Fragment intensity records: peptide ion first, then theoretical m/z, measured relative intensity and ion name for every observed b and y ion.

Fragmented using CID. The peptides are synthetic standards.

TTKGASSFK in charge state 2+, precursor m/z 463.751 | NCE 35
* (147.113 | 5) y1
* (203.103 | 10) b2
* (230.132 | 4) b5²⁺
* (270.145 | 1) y5²⁺
* (294.181 | 4) y2
* (331.198 | 3) b3
* (362.703 | 86) y7²⁺
* (381.213 | 6) y3
* (388.219 | 6) b4
* (390.698 | 2) b8²⁺
* (413.227 | 23) y8²⁺
* (468.245 | 2) y4
* (539.282 | 8) y5
* (546.288 | 2) b6
* (596.304 | 100) y6
* (633.320 | 3) b7
* (724.399 | 46) y7
* (780.389 | 8) b8
* (825.446 | 2) y8

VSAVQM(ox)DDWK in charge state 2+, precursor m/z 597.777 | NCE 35
* (187.108 | 4) b2
* (258.145 | 16) b3
* (333.192 | 45) y2
* (357.213 | 17) b4
* (419.674 | 10) y6²⁺
* (448.219 | 11) y3
* (469.208 | 9) y7²⁺
* (485.272 | 10) b5
* (504.726 | 45) y8²⁺
* (548.242 | 23) y9²⁺
* (563.246 | 14) y4
* (632.307 | 6) b6
* (710.281 | 37) y5
* (747.334 | 8) b7
* (838.340 | 100) y6
* (862.361 | 44) b8
* (937.408 | 32) y7
* (1008.445 | 37) y8
* (1048.440 | 11) b9
* (1095.478 | 10) y9

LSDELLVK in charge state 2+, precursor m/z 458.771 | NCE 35
* (147.113 | 5) y1
* (201.123 | 25) b2
* (246.181 | 7) y2
* (316.150 | 2) b3
* (358.713 | 2) y6²⁺
* (359.265 | 7) y3
* (402.229 | 2) y7²⁺
* (445.193 | 4) b4
* (472.349 | 7) y4
* (558.277 | 4) b5
* (601.392 | 8) y5
* (671.361 | 6) b6
* (716.419 | 100) y6
* (770.429 | 11) b7
* (803.451 | 52) y7

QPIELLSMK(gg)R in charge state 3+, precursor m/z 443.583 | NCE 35
* (175.119 | 5) y1
* (209.132 | 11) y2²⁺
* (274.652 | 11) y3²⁺
* (318.168 | 100) y4²⁺
* (339.203 | 10) b3
* (374.710 | 54) y5²⁺
* (417.257 | 52) y2
* (431.252 | 29) y6²⁺
* (495.774 | 57) y7²⁺
* (548.297 | 11) y3
* (552.316 | 26) y8²⁺
* (577.816 | 1) b9²⁺
* (581.329 | 4) b5
* (600.842 | 1) y9²⁺
* (635.329 | 36) y4
* (694.413 | 2) b6
* (748.413 | 2) y5
* (781.445 | 2) b7

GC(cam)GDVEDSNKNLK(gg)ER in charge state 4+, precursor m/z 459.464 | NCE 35
* (175.119 | 1) y1
* (218.059 | 11) b2
* (273.653 | 1) y3²⁺
* (304.162 | 10) y2
* (330.195 | 4) y4²⁺
* (368.204 | 5) y8³⁺
* (387.217 | 2) y5²⁺
* (390.108 | 4) b4
* (406.546 | 15) y9³⁺
* (451.264 | 24) y6²⁺
* (482.583 | 7) y11³⁺
* (489.176 | 16) b5
* (508.286 | 8) y7²⁺
* (511.232 | 2) b13³⁺
* (520.925 | 5) y12³⁺
* (531.711 | 1) b10²⁺
* (539.932 | 100) y13³⁺
* (546.299 | 6) y3
* (551.802 | 19) y8²⁺
* (554.246 | 1) b14³⁺
* (588.733 | 4) b11²⁺
* (593.276 | 1) y14³⁺
* (609.315 | 38) y9²⁺
* (618.219 | 3) b6
* (645.275 | 1) b12²⁺
* (659.383 | 1) y4
* (673.837 | 12) y10²⁺
* (723.371 | 4) y11²⁺
* (733.246 | 2) b7
* (809.395 | 4) y13²⁺

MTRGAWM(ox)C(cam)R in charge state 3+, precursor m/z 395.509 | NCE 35
* (175.119 | 2) y1
* (233.095 | 2) b2
* (241.596 | 2) y3²⁺
* (259.131 | 1) b5²⁺
* (334.636 | 7) y4²⁺
* (335.150 | 12) y2
* (352.171 | 9) b6²⁺
* (389.197 | 40) b3
* (425.689 | 3) b7²⁺
* (446.218 | 1) b4
* (476.716 | 18) y7²⁺
* (482.185 | 16) y3
* (505.704 | 2) b8²⁺
* (517.255 | 6) b5
* (527.240 | 100) y8²⁺
* (668.264 | 2) y4

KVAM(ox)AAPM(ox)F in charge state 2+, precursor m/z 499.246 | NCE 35
* (166.086 | 6) y1
* (228.171 | 2) b2
* (294.662 | 2) b6²⁺
* (299.208 | 4) b3
* (313.122 | 5) y2
* (343.189 | 6) b7²⁺
* (410.174 | 98) y3
* (416.706 | 51) b8²⁺
* (446.243 | 10) b4
* (481.212 | 42) y4
* (517.280 | 11) b5
* (552.249 | 5) y5
* (588.317 | 100) b6
* (685.370 | 5) b7
* (699.284 | 5) y6
* (770.321 | 8) y7
* (832.406 | 24) b8
* (869.390 | 1) y8

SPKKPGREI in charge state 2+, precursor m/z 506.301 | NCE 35
* (185.092 | 4) b2
* (313.187 | 15) b3
* (350.211 | 7) y6²⁺
* (376.232 | 6) b7²⁺
* (414.259 | 47) y7²⁺
* (440.754 | 14) b8²⁺
* (441.282 | 11) b4
* (462.785 | 15) y8²⁺
* (474.267 | 10) y4
* (571.320 | 100) y5
* (699.415 | 33) y6
* (827.510 | 5) y7

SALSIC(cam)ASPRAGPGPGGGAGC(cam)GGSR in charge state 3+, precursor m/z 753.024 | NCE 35
* (272.160 | 2) b3
* (359.193 | 2) b4
* (466.704 | 5) y11²⁺
* (472.277 | 3) b5
* (536.225 | 1) y5
* (543.741 | 9) y13²⁺
* (572.252 | 6) y14²⁺
* (586.298 | 1) b12²⁺
* (593.246 | 2) y6
* (607.770 | 1) y15²⁺
* (632.307 | 4) b6
* (634.824 | 1) b13²⁺
* (663.335 | 5) b14²⁺
* (664.283 | 2) y7
* (685.821 | 7) y16²⁺
* (703.344 | 5) b7
* (711.862 | 2) b15²⁺
* (721.305 | 25) y8
* (734.347 | 49) y17²⁺
* (768.883 | 2) b17²⁺
* (778.326 | 45) y9
* (790.376 | 4) b8
* (797.394 | 1) b18²⁺
* (813.382 | 35) y19²⁺
* (832.912 | 1) b19²⁺
* (835.348 | 1) y10
* (861.423 | 1) b20²⁺
* (893.397 | 100) y20²⁺
* (932.400 | 3) y11
* (941.438 | 2) b21²⁺
* (949.939 | 24) y21²⁺
* (993.455 | 31) y22²⁺
* (1043.530 | 2) b10
* (1049.997 | 3) y23²⁺
* (1114.567 | 1) b11
* (1171.589 | 3) b12

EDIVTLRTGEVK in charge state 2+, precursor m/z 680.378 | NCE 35
* (245.077 | 5) b2
* (246.181 | 13) y2
* (358.161 | 6) b3
* (432.245 | 2) y4
* (452.267 | 4) y8²⁺
* (457.229 | 1) b4
* (501.801 | 9) y9²⁺
* (533.293 | 7) y5
* (557.791 | 3) b10²⁺
* (558.277 | 100) b5
* (607.325 | 1) b11²⁺
* (615.856 | 10) y11²⁺
* (671.361 | 50) b6
* (689.394 | 8) y6
* (802.478 | 12) y7
* (827.462 | 7) b7
* (903.526 | 38) y8
* (928.510 | 2) b8
* (985.531 | 5) b9
* (1002.594 | 15) y9
* (1114.574 | 41) b10
* (1115.678 | 18) y10
* (1213.642 | 17) b11

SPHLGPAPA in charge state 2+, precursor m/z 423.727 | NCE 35
* (187.108 | 75) y2
* (258.145 | 2) y3
* (322.151 | 3) b3
* (330.677 | 15) b7²⁺
* (331.685 | 2) y7²⁺
* (355.198 | 2) y4
* (379.203 | 41) b8²⁺
* (380.211 | 1) y8²⁺
* (412.219 | 7) y5
* (435.235 | 3) b4
* (492.257 | 2) b5
* (525.303 | 3) y6
* (589.309 | 1) b6
* (660.346 | 100) b7
* (662.362 | 2) y7

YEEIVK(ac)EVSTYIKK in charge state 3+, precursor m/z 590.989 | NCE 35
* (293.113 | 12) b2
* (419.755 | 2) y7²⁺
* (422.156 | 3) b3
* (484.277 | 1) y8²⁺
* (535.240 | 1) b4
* (569.329 | 5) y9²⁺
* (618.864 | 11) y10²⁺
* (634.308 | 1) b5
* (675.406 | 13) y11²⁺
* (739.927 | 100) y12²⁺
* (804.414 | 21) b6
* (838.503 | 1) y7
* (933.456 | 2) b7
* (967.546 | 1) y8

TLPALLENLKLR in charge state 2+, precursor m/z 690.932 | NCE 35
* (288.203 | 1) y2
* (416.298 | 1) y3
* (499.821 | 3) y8²⁺
* (529.382 | 1) y4
* (583.866 | 100) y10²⁺
* (609.397 | 1) b6
* (640.408 | 2) y11²⁺
* (643.425 | 3) y5
* (772.468 | 6) y6
* (885.552 | 8) y7
* (998.636 | 3) y8
* (1069.673 | 1) y9
* (1166.726 | 5) y10

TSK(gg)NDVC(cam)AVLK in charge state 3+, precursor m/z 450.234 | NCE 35
* (147.113 | 2) y1
* (189.087 | 3) b2
* (215.655 | 1) y4²⁺
* (260.197 | 3) y2
* (295.670 | 12) y5²⁺
* (330.651 | 8) b5²⁺
* (345.204 | 9) y6²⁺
* (359.265 | 3) y3
* (380.185 | 42) b6²⁺
* (402.718 | 2) y7²⁺
* (430.302 | 17) y4
* (431.225 | 14) b3
* (460.201 | 5) b7²⁺
* (495.719 | 2) b8²⁺
* (545.268 | 7) b4
* (580.808 | 18) y9²⁺
* (590.333 | 100) y5
* (601.795 | 4) b10²⁺
* (624.324 | 6) y10²⁺
* (660.295 | 8) b5
* (689.401 | 5) y6
* (759.363 | 4) b6